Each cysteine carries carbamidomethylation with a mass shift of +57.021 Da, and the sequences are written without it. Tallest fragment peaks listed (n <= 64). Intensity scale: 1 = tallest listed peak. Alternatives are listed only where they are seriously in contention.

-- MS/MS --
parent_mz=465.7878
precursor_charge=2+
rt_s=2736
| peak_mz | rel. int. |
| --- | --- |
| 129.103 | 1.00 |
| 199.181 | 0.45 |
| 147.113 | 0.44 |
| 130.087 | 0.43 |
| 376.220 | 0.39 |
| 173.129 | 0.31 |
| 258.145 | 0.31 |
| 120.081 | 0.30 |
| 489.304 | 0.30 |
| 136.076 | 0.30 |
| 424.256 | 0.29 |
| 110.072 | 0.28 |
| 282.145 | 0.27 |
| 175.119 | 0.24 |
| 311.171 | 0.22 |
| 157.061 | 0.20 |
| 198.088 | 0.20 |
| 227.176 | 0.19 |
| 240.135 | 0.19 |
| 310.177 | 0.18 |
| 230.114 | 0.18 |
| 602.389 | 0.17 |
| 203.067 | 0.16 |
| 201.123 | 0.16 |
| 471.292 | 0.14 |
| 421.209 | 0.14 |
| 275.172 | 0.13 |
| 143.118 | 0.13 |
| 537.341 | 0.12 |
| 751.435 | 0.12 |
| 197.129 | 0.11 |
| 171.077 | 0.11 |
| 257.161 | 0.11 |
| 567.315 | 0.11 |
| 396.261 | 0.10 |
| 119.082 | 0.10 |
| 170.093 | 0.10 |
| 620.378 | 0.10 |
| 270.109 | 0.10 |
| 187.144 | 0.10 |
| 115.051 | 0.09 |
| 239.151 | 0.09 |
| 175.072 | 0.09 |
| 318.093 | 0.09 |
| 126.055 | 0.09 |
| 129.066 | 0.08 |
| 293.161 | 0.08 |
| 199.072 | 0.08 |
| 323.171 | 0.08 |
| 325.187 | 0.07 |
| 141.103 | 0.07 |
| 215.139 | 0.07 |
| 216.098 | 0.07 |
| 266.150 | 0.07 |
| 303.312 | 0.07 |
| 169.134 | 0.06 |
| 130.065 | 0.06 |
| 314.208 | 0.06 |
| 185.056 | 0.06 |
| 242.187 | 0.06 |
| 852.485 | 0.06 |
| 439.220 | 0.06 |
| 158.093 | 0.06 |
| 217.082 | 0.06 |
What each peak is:
- 147.113: y1 +K
- 275.172: y2 +Q
- 376.220: y3 +T
- 489.304: y4 +L
- 602.389: y5 +L
- 216.098: b2 +QS
- 129.103: y1-H2O
- 130.087: y1-NH3
- 257.161: y2-H2O
- 258.145: y2-NH3
- 471.292: y4-H2O
- 198.088: b2-H2O
- 199.072: b2-NH3
- 311.171: b3-H2O
- 424.256: b4-H2O
- 537.341: b5-H2O
Assignment: QSLLLTQK (confidence 99%)
Mods: none
Share of listed intensity explained: 41%
Backbone bonds with an ion: 6 of 7
Measured neutral mass: 929.561 Da
Order taken from the database: Q1-S2
Probable co-eluting peptide: ILSDDTALKEYK, 3+, precursor 465.92. Ions: b2 227.176, y2 310.177, b3 314.208, y3 439.220, y4 567.315, y6 751.435, y7 852.485

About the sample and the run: The sample was sourced from Mus musculus. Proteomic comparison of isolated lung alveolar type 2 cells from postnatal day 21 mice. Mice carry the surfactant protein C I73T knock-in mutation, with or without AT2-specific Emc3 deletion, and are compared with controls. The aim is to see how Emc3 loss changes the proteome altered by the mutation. Sample details: strain: C57BL/6J; material: isolated lung alveolar type 2 cells; genotype: wild type (WT/CreERT). The peptides result from digestion with trypsin. The mass spectrometer used was Q Exactive HF, with HCD as the fragmentation method.